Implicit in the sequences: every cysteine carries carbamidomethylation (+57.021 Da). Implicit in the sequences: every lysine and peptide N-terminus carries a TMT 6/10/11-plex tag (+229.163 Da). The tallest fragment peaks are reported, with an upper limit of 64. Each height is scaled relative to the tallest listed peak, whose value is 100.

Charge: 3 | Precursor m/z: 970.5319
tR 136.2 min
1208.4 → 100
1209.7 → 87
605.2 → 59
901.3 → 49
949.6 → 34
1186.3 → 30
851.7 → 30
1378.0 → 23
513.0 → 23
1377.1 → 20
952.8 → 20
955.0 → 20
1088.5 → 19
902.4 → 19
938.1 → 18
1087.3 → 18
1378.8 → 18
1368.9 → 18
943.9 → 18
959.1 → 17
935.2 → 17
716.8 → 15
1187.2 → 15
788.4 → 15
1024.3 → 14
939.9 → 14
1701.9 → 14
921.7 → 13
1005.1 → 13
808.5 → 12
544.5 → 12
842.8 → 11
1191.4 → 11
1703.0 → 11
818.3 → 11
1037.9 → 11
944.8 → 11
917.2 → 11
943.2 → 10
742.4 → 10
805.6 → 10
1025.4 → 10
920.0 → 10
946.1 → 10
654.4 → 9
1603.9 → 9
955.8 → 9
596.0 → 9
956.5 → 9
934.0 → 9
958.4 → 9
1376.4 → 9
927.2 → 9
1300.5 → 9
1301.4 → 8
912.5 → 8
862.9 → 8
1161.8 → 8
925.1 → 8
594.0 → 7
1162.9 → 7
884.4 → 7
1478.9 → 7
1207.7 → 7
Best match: TQQSNIWVNMGNVPSPNAPLKR
Estimated confidence: very strong
Mods: only the fixed ones; Molecular formula: C122[13C]8H211N35[15N]2O36S; Mass error: -0.3 ppm; Matched intensity: 42%; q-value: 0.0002; Protein: Ubiquitin carboxyl-terminal hydrolase 32 (USP32, Q8NFA0); Position in protein: 613-634; Precursor neutral mass: 2908.574 Da; Order not shown by the fragments: T1-Q3, S4-I6, G11-N12, P14-S15, N17-A18, P19-R22
Peak identities:
742.4 y4
927.2 y6
1024.3 y7
1208.4 y9
605.2 y9^2
654.4 y10^2
1478.9 y12
805.6 y13^2
862.9 y14^2
1005.1 y16^2
1161.8 y19^2
901.3 b6
1087.3 b7
1186.3 b8
1300.5 b9
851.7 b13^2
943.2 b15^2
1191.4 y9-NH3
884.4 b6-NH3
902.4 b6 isotope
1025.4 y7 isotope
1187.2 b8 isotope
1301.4 b9 isotope

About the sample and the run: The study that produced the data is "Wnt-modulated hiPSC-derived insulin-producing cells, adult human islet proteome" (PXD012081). The specimen is from Homo sapiens. The sample: run type: fraction series; material: hiPSC-derived pancreatic endocrine cells and adult pancreatic islets (mixed in TMT pool); extract: basic pH reversed-phase peptide fraction. The digest was prepared with trypsin. Mass spectrometer Orbitrap Fusion, fragmentation CID. Fragments were measured at unit resolution, so match them within 0.5 m/z.